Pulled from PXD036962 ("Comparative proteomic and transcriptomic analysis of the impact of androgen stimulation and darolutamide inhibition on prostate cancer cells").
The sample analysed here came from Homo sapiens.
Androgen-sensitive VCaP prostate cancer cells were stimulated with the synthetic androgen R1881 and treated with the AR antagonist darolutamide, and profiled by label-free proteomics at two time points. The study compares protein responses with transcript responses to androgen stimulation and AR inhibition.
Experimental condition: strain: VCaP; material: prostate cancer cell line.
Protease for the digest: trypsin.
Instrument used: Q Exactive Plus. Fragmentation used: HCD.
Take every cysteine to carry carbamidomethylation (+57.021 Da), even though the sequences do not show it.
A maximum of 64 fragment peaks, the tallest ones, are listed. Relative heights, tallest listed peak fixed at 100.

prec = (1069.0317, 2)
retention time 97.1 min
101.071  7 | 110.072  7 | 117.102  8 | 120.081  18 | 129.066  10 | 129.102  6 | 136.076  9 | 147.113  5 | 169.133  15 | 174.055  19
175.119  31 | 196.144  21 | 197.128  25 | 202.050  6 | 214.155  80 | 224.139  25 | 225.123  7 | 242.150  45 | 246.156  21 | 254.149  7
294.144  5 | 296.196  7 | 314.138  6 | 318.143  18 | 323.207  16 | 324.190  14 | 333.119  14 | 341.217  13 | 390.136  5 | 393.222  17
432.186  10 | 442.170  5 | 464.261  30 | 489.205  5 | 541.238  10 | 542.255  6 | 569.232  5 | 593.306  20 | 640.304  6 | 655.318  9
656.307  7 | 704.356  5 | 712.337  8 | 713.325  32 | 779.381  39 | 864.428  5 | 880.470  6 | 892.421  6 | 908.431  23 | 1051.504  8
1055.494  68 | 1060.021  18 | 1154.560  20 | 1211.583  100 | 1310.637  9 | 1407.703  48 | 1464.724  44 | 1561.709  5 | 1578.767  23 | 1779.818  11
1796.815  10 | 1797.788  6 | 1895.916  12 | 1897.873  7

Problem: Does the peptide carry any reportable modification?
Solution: Yes, the peptide bears dioxidation on W4.

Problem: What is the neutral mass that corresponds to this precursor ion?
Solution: That works out to 2136.049 Da: (m/z − 1.00728) × 2.

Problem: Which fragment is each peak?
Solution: y1 +R (175.119); y2 +A (246.156); y3 +F (393.222); y4 +A (464.261); y5 +E (593.306); y6 +W (779.381); y7 +E (908.431); y8 +F (1055.494); y9 +V (1154.560); y10 +G (1211.583); y12 +PV (1407.703); y12^2 (704.356); y13 +G (1464.724); y14 +N (1578.767); y16 +VW(diox) (1895.916); b2 +QI (242.150); b3 +V (341.217); y15-NH3 (1779.818); b2-H2O (224.139); b2-NH3 (225.123); b3-H2O (323.207); b3-NH3 (324.190); b4-NH3 (542.255); b5-H2O (655.318); b5-NH3 (656.307); b6-H2O (712.337); b6-NH3 (713.325); a1 (101.071); a2 (214.155); prec-H2O^2 (1060.021); PV-CO internal (169.133); PV internal (197.128); GPV internal (254.149); VW(diox) internal (318.143); W(diox)N internal (333.119); VW(diox)N internal (432.186); VW(diox)NG internal (489.205); imm F (120.081)

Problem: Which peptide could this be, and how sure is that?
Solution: QIVW(diox)NGPVGVFEWEAFAR - probable, 90%

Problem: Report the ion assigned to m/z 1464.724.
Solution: The peak at m/z 1464.724 is the ion y13, which here means the last 13 residues (GPVGVFEWEAFAR), charge 1+.

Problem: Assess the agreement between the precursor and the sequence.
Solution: Theoretical m/z = 1069.0287, thus error = +2.8 ppm.

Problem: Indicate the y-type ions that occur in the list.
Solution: y1, y2, y3, y4, y5, y6, y7, y8, y9, y10, y12, y13, y14 and y16.

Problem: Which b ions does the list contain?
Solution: b2 and b3.